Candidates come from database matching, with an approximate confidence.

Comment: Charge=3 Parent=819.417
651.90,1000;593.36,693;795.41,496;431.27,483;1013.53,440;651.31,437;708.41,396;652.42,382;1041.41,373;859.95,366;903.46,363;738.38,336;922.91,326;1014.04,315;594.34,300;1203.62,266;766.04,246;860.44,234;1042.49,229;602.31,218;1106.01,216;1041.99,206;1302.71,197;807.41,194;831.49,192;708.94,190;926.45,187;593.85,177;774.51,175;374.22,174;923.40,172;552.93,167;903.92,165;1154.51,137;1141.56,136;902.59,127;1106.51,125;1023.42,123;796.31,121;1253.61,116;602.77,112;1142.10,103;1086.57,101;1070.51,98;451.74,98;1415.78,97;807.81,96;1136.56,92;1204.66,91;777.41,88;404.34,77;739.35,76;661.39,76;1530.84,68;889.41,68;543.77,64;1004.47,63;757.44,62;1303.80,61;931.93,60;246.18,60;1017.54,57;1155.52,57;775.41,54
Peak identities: y2 +AR (246.18), y4 +GA (374.22), y5 +G (431.27), y6 +Y (594.34), y7 +G (651.31), y8 +S (738.38), y9 +G (795.41), y10 +M (926.45), y11 +D (1041.41), y12 +L (1154.51), y13 +V (1253.61), b1 +(+304.21)-V (404.34), b4 +GEA (661.39), b5 +L (774.51), b6 +G (831.49), b7 +A (902.59), b7^2 (451.74), b8 +D (1017.54), b9^2 +S (552.93), b10 +V (1203.62), b10^2 (602.31), b11 +V (1302.71), b11^2 (651.90), b12 +L (1415.78), b12^2 (708.41), b13 +D (1530.84), b13^2 (766.04), b15^2 +MG (859.95), b16^2 +S (903.46), b17^2 +G (931.93), b18^2 +Y (1013.53), b19^2 +G (1041.99), b20^2 +G (1070.51), b21^2 +A (1106.01), b22^2 +A (1141.56), y9-18 (777.41), y11-18 (1023.42), y12-18 (1136.56), y19-18^2 (889.41), b9-18 (1086.57), b17-18^2 (922.91), b18-18^2 (1004.47), y8+i (739.35), b5+i (775.41), y9+i (796.31), y12+i (1155.52), b10+i (1204.66), b11+i (1303.80)
Assignment: (+304.21)-VGEALGADSVVLDMGSGYGGAAR
Confidence: almost certain
Could also be: n/a
Modified residues: a TMTpro tag on the N-terminus
Backbone bonds with an ion: 20 of 22
Order not fixed by the main ion series: G2-A4

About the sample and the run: Taxon: Streptomyces formicae. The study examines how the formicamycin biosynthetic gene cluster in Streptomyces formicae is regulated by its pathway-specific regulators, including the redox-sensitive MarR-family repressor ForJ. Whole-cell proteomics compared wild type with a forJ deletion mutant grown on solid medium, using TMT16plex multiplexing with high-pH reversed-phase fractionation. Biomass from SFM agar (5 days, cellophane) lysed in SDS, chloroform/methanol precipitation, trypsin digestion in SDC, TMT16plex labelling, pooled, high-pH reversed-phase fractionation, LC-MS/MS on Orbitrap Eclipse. Conditions of this sample: material: whole-cell biomass; medium: SFM agar; time: 5 days growth. Protein cleavage by trypsin. The fragmentation method was CID, and the measurements were made on Orbitrap Eclipse. Fragment tolerance: 0.5 m/z.